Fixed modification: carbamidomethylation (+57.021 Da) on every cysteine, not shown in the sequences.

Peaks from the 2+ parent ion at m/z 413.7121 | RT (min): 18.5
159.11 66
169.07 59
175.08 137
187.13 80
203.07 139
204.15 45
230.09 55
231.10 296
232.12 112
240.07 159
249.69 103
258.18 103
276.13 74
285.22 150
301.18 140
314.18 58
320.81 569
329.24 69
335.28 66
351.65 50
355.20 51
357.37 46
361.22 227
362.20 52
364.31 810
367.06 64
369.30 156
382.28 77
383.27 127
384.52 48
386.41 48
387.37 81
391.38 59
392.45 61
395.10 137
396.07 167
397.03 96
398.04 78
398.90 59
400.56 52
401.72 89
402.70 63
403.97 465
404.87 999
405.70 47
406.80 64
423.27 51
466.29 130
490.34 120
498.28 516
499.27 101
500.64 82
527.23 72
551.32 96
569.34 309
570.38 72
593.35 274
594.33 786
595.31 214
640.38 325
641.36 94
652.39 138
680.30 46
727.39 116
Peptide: VSAAHADR
Confidence: 99%
Modified residues: none
Formula: C33H55N13O12
Bonds covered: 6 of 7
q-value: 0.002
Protein's organism: Mycobacterium tuberculosis
Measured neutral mass: 825.410 Da
Peptide ends: one end was not made by the enzyme
Order not shown by the fragments: A6-D7
Interpreted peaks:
ion	m/z
a2	159.11
b2-H2O	169.07
y1	175.08
b2	187.13
y4^2	249.69
b3	258.18
y5^2	285.22
y6^2	320.81
b4	329.24
y3	361.22
y3+i	362.20
y7^2	364.31
parent-H2O^2	404.87
b5	466.29
y4	498.28
y4+i	499.27
y5-H2O	551.32
y5	569.34
y5+i	570.38
y6	640.38
y6+i	641.36
b7	652.39
y7	727.39

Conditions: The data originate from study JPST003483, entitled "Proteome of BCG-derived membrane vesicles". The sample material stems from Mycobacterium tuberculosis variant bovis BCG. The proteomes of membrane vesicles (extracellular vesicles) from Mycobacterium bovis BCG were compared between two culture conditions: static culture in Sauton's medium, used for vaccine production, and planktonic culture in Mueller-Hinton II broth. Two samples came from each condition. Conditions of this sample: strain: BCG; material: membrane vesicles; extract: SDS-PAGE in-gel tryptic digest. For digestion, trypsin was used. Spectrometer: LTQ Orbitrap Velos Pro. Low-resolution MS/MS; allow 0.5 m/z on fragment masses.